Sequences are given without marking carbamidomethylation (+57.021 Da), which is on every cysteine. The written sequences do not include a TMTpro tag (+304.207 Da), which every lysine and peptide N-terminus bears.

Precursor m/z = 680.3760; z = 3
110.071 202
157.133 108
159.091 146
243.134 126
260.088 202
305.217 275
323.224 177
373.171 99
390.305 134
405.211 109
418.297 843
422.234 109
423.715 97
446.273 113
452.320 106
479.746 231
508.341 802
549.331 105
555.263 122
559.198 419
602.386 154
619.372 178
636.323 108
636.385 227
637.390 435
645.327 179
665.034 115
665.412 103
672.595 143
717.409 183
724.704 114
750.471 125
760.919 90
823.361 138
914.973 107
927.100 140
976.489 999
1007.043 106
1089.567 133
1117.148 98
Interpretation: LPSDSGDLEALEGK
Confidence: confident
Mods: only the fixed ones
Molecular formula: C76[13C]14H149N17[15N]4O31
Monoisotopic mass: 2038.1079 Da
Bonds covered: 8 of 13
Source protein: Ribosome quality control complex subunit NEMF (NEMF, O60524)
Measured neutral mass: 2038.106 Da
Order taken from the database: P2-S3, S5-D7, E9-A10, G13-K14
Ions assigned:
110.071 202 none
157.133 108 none
159.091 146 none
243.134 126 internal LE
260.088 202 internal DSG
305.217 275 tag ion
323.224 177 none
373.171 99 internal SGDL
390.305 134 a1
405.211 109 none
418.297 843 b1
422.234 109 none
423.715 97 none
446.273 113 none
452.320 106 none
479.746 231 none
508.341 802 y2
549.331 105 none
555.263 122 none
559.198 419 internal PSDSGD
602.386 154 b3
619.372 178 y3-H2O
636.323 108 none
636.385 227 none
637.390 435 y3
645.327 179 none
665.034 115 none
665.412 103 none
672.595 143 none
717.409 183 b4
724.704 114 none
750.471 125 y4
760.919 90 none
823.361 138 none
914.973 107 none
927.100 140 none
976.489 999 b7
1007.043 106 none
1089.567 133 b8
1117.148 98 none

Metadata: Source species: Homo sapiens. Conditions of this sample: run type: fraction series; material: spinal cord tissue; extract: high-pH reversed-phase peptide fraction; fraction: 60. The digest was prepared with trypsin. The fragmentation method was HCD, and the measurements were made on Orbitrap Astral.